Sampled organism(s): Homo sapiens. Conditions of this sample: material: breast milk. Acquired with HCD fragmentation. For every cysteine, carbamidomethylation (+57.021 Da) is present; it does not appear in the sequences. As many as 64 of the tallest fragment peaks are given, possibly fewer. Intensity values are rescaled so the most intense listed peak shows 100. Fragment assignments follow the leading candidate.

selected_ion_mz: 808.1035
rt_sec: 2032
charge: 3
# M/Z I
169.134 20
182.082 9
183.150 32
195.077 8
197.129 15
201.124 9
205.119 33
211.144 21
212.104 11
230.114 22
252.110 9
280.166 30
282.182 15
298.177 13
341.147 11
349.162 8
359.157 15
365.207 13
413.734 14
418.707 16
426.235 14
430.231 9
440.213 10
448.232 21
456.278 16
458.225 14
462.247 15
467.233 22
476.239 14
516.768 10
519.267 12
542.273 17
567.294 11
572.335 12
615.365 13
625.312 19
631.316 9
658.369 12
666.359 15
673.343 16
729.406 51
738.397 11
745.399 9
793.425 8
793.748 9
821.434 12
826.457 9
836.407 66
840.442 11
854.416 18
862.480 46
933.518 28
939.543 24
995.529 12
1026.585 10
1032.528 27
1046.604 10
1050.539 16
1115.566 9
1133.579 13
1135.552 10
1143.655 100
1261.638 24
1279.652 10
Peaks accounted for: y2 at 205.119; y6 at 666.359; y8 at 862.480; y9 at 933.518; y10 at 1046.604; y11 at 1143.655; y11^2 at 572.335; b2 at 212.104; b7 at 854.416; b8^2 at 476.239; b9 at 1050.539; b11 at 1279.652; b13^2 at 745.399; b2-NH3 at 195.077; b6-H2O at 673.343; b7-H2O at 836.407; b7-H2O^2 at 418.707; b8-H2O^2 at 467.233; b9-H2O at 1032.528; b9-H2O^2 at 516.768; b10-H2O at 1133.579; b10-H2O^2 at 567.294; b11-H2O at 1261.638; b11-H2O^2 at 631.316; b18-H2O^2 at 995.529; int. PV-CO at 169.134; int. PL-CO at 183.150; int. PV at 197.129; int. VT at 201.124; int. PL at 211.144; int. TQ at 230.114; int. HN at 252.110; int. PVT-H2O at 280.166; int. PLA at 282.182; int. PVT at 298.177; int. HNP at 349.162; int. PVTQ at 426.235; int. PVHN at 448.232; int. HNPI at 462.247; int. HQIY at 542.273; int. PLAPVH at 615.365; int. PVHNPI at 658.369
Top candidate: NPTHQIYPVTQPLAPVHNPISV, probability 90%
Modified residues: none; Chemical formula: C111H172N30O31; Theoretical neutral mass: 2421.2805 Da; Measured neutral mass: 2421.289 Da